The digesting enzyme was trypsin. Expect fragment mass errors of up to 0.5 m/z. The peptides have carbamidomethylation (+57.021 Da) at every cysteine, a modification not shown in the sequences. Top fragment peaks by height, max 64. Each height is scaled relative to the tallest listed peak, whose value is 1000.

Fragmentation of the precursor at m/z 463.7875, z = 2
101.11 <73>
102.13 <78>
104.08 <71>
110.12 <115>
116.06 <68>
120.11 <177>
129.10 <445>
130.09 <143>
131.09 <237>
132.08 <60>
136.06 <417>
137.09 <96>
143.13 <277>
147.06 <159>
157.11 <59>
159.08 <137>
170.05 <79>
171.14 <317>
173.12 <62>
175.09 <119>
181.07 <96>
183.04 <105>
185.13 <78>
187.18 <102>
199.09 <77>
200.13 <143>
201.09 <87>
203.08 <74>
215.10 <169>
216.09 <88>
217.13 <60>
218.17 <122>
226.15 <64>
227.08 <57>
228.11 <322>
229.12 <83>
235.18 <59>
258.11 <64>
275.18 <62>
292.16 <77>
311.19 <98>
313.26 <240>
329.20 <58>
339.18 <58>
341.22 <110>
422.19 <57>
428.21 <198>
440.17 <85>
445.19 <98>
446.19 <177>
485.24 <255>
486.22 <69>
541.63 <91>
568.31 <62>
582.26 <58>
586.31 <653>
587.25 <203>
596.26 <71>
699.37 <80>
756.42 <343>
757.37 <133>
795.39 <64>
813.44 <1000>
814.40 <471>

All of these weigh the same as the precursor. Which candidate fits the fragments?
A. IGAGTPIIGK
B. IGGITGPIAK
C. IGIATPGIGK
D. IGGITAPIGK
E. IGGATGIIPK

B, that is, IGGITGPIAK. A count of matched b and y ions gives 4 for A, 12 for B, 4 for C, 9 for D and 6 for E.

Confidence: 99%
Assigned peaks: y9+ = 813.44, y6+ = 586.31, y9+ isotope = 814.40, y1-H2O+ = 129.10, y8+ = 756.42, b3+ = 228.11, b2+ = 171.14, a2+ = 143.13, y5+ = 485.24, a4+ or y3-H2O+ = 313.26, y6+ isotope = 587.25, y4+ = 428.21, y1+ = 147.06, a3+ or y2-H2O+ = 200.13, y8+ isotope = 757.37, y2+ = 218.17, b4+ = 341.22, y7+ = 699.37, b7+ = 596.26, y5+ isotope = 486.22, y9-H2O+ = 795.39